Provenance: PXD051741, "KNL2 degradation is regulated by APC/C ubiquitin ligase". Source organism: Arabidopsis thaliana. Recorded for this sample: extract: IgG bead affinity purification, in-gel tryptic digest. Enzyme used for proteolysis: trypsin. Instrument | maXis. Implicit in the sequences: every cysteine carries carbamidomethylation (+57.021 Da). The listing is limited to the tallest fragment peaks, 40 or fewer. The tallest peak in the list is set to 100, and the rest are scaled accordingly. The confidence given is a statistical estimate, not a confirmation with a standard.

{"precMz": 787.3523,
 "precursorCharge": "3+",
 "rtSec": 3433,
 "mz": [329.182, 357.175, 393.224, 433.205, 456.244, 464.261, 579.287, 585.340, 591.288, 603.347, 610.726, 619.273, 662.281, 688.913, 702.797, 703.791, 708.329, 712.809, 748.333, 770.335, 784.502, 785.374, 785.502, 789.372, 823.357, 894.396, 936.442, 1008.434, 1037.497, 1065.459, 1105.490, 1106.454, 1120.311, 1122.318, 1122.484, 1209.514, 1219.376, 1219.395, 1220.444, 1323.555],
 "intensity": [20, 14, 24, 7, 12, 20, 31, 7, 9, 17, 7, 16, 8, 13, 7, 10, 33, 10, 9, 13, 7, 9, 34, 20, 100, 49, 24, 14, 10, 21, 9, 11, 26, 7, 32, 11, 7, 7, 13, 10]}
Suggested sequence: FAVDEGFGLTNSGGNADEDAAFR
Estimated confidence: firm, 99%
Modified residues: none
Molecular formula: C101H146N28O38
Theoretical neutral mass: 2359.0353 Da
Precursor mass error: -0.1 ppm
Matched intensity: 65%
Specificity: one end was not made by the enzyme
Residues the ladder does not order: F1-D4, E5-G6, F7-G8, A16-D17, A21-R23
Fragment ions: int LTN (329.18), y3 (393.22), b4 (433.21), y4 (464.26), y5 (579.29), b6 (619.27), y13++ (662.28), y14-H2O++ (703.79), y6 (708.33), y14++ (712.81), b7-H2O (748.33), b8 (823.36), y8 (894.40), b9 (936.44), y9 (1008.43), b10 (1037.50), y10 (1065.46), y11 (1122.48), y12 (1209.51), y13 (1323.56)